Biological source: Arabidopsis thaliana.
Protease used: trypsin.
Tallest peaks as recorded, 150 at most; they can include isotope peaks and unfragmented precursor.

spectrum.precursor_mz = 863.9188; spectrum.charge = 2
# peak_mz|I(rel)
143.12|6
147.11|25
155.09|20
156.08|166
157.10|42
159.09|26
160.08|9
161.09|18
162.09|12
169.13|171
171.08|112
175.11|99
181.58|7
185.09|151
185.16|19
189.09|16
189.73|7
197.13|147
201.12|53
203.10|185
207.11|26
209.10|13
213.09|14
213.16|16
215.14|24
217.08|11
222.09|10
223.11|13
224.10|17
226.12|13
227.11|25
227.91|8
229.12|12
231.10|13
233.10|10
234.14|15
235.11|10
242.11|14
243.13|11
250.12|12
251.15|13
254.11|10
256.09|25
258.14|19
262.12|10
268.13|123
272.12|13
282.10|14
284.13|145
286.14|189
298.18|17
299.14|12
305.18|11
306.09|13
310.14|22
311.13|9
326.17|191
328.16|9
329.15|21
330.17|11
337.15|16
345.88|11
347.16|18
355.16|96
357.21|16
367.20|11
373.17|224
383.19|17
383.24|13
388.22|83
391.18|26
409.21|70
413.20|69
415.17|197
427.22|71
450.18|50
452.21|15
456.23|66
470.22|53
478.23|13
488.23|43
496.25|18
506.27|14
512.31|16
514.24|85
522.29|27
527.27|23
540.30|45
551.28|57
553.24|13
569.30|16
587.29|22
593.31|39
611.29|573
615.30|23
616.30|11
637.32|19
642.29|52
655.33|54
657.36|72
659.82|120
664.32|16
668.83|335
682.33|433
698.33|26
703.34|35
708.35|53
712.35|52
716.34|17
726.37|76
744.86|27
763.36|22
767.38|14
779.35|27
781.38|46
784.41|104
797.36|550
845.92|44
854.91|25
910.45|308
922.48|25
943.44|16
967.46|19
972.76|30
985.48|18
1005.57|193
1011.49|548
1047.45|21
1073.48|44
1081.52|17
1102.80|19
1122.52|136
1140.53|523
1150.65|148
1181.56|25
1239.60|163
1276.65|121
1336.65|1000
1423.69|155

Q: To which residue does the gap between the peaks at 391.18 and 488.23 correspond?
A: The gap amounts to 97.05; the matching residue is proline (P) at residue mass 97.05.

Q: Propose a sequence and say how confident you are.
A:
1. TTTSPVETIDAPVMGAH (prob. 0.99)

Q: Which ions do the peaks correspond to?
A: 156.08 y1, 227.11 y2, 284.13 y3, 415.17 y4, 514.24 y5, 611.29 y6, 682.33 y7, 797.36 y8, 910.45 y9, 1011.49 y10, 1140.53 y11, 1239.60 y12, 1336.65 y13, 668.83 y13^2, 1423.69 y14, 712.35 y14^2, 203.10 b2, 391.18 b4, 488.23 b5, 716.34 b7, 209.10 y2-H2O, 779.35 y8-H2O, 1122.52 y11-H2O, 659.82 y13-H2O^2, 703.34 y14-H2O^2, 185.09 b2-H2O, 286.14 b3-H2O, 373.17 b4-H2O, 470.22 b5-H2O, 569.30 b6-H2O, 698.33 b7-H2O, 854.91 precursor-H2O^2, 161.09 internal TS-CO, 169.13 internal PV-CO, 171.08 internal TS-H2O, 189.09 internal TS, 197.13 internal PV, 201.12 internal VE-CO, 213.09 internal ET-H2O, 215.14 internal TI, 229.12 internal VE, 231.10 internal ET, 326.17 internal PVE, 330.17 internal VET, 383.19 internal DAPV, 413.20 internal SPVE, 427.22 internal PVET, 456.23 internal PVMGA, 540.30 internal PVETI, 655.33 internal PVETID

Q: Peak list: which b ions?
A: b2, b4, b5 and b7.

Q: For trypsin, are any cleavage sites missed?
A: No missed sites.

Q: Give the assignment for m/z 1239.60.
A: The ion observed at m/z 1239.60 is y12. It represents the last 12 residues (VETIDAPVMGAH), charge 1+.